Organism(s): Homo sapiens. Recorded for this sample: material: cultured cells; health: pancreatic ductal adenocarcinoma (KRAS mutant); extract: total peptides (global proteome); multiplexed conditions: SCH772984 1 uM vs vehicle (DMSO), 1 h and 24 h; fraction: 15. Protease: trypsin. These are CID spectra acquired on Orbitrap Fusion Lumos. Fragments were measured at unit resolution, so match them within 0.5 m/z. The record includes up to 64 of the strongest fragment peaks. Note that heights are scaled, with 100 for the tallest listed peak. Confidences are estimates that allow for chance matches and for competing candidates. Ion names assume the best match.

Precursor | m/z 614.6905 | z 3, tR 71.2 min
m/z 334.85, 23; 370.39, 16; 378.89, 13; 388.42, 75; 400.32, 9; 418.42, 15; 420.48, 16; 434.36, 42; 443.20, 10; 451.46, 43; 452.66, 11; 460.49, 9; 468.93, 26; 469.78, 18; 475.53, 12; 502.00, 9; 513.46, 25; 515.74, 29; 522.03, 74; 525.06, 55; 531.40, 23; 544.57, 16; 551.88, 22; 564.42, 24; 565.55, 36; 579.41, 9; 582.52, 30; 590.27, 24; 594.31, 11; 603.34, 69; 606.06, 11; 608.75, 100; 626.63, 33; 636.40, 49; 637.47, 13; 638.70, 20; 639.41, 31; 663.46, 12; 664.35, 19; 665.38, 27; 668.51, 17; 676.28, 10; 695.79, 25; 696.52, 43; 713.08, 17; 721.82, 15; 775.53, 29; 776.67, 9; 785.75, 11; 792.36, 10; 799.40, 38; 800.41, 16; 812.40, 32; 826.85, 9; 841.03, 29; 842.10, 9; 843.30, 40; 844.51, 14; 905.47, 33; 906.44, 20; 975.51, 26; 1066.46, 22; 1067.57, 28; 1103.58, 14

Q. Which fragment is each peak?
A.
b3²⁺	334.85
b4²⁺	370.39
y3	400.32
b1	418.42
b5²⁺	434.36
y4 or b2-H2O	513.46
b6²⁺	515.74
b2	531.40
b7²⁺	544.57
y5	626.63
b9²⁺	665.38
b3	668.51
y12²⁺ or b10-H2O²⁺	713.08
b10²⁺	721.82
y7	812.40
y8	975.51
y9	1103.58

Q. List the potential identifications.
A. [TMTpro]-LLHAQYGELIQPR - 99%

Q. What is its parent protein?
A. Serine/threonine-protein kinase SMG1 (SMG1, Q96Q15), residues 2932 to 2944.

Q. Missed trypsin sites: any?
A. Missed sites: 0.

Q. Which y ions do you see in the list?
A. y3, y5, y7, y8 and y9.

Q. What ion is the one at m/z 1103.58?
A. mz=1103.58; ion=y9; description=the last 9 residues (QYGELIQPR), charge 1+